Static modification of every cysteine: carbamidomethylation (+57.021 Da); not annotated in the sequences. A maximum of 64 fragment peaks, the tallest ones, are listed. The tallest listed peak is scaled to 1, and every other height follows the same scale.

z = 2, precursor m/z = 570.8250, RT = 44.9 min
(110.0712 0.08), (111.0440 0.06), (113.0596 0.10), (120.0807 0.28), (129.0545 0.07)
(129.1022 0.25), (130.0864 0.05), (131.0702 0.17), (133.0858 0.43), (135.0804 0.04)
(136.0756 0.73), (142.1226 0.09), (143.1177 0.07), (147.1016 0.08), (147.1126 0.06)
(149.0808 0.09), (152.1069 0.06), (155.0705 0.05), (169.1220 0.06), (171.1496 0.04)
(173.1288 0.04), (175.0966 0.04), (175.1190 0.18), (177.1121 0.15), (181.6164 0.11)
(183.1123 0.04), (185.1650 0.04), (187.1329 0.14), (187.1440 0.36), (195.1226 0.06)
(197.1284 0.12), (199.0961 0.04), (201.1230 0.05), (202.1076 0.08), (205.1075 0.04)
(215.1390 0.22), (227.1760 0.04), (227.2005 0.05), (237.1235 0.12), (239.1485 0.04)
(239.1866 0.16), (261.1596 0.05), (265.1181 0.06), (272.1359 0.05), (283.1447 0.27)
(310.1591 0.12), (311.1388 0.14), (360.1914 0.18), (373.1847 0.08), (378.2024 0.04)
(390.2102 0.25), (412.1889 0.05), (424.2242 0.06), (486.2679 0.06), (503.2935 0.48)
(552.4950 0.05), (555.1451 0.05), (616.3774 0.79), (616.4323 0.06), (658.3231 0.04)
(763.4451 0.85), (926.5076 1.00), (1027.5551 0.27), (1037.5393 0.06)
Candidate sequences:
1. LTYFLLTNR	confident, 99%
Formula: C54H85N13O14
Share of listed intensity explained: 67%
Protein: HEAT repeat-containing protein 1 homolog (Heatr1, Q9VM75)
Position in protein: 1894-1902
Neutral mass: 1139.635 Da
Identified fragments: 120.0807: immonium F | 136.0756: immonium Y | 175.1190: y1 | 187.1440: a2 | 197.1284: b2-H2O | 215.1390: b2 | 227.1760: internal LL | 237.1235: internal TY-CO | 261.1596: internal FL | 265.1181: internal TY | 272.1359: y2-NH3 | 283.1447: internal YF-CO | 311.1388: internal YF | 360.1914: b3-H2O | 373.1847: y3-NH3 | 378.2024: b3 | 390.2102: y3 | 412.1889: internal TYF | 424.2242: internal YFL | 486.2679: y4-NH3 | 503.2935: y4 | 616.3774: y5 | 763.4451: y6 | 926.5076: y7 | 1027.5551: y8

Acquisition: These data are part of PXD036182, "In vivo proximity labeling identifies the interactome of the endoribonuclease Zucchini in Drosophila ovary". Sampled organism(s): Drosophila melanogaster. Sample conditions: material: ovary; extract: streptavidin-enriched biotinylated peptides. Protease for the digest: trypsin. Which instrument and fragmentation? Orbitrap Eclipse and HCD.